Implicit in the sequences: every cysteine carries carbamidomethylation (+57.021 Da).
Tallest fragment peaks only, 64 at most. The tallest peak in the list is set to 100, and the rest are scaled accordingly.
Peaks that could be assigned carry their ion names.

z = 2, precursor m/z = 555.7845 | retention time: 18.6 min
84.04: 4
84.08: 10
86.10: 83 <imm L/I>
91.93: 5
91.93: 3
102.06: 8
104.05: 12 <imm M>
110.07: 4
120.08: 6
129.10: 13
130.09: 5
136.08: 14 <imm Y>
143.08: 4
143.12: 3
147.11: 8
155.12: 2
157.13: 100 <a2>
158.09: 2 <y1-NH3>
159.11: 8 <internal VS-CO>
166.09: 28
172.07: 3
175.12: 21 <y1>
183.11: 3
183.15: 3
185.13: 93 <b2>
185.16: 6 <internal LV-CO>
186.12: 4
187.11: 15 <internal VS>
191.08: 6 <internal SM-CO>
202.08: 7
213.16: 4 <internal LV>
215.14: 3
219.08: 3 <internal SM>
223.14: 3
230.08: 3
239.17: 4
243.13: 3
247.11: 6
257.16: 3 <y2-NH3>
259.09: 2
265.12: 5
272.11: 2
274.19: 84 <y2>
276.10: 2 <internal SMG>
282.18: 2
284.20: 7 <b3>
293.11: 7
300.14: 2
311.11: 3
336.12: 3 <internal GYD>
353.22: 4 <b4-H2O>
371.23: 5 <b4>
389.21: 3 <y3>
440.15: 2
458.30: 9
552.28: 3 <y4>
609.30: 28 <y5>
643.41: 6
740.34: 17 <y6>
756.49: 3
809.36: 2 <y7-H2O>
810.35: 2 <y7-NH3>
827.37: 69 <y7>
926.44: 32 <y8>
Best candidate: ALVSMGYDVR
Match probability: 99%
Alternatives: none close
Modifications: none | Elemental formula: C48H79N13O15S | Backbone bonds with an ion: 8 of 9 | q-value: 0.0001 | Organism: Acetivibrio thermocellus | Neutral mass: 1109.554 Da | Order not fixed by the main ion series: A1-L2

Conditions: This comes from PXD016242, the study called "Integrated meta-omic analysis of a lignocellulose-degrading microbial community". Recorded for this sample: organism: SEM1b microbial consortium (Ruminiclostridium thermocellum, Coprothermobacter proteolyticus, Methanothermobacter thermautotrophicus and others); material: cells from culture; medium: spruce cellulose medium; time: 18 h. The digestion used trypsin. Acquired on Q Exactive with HCD.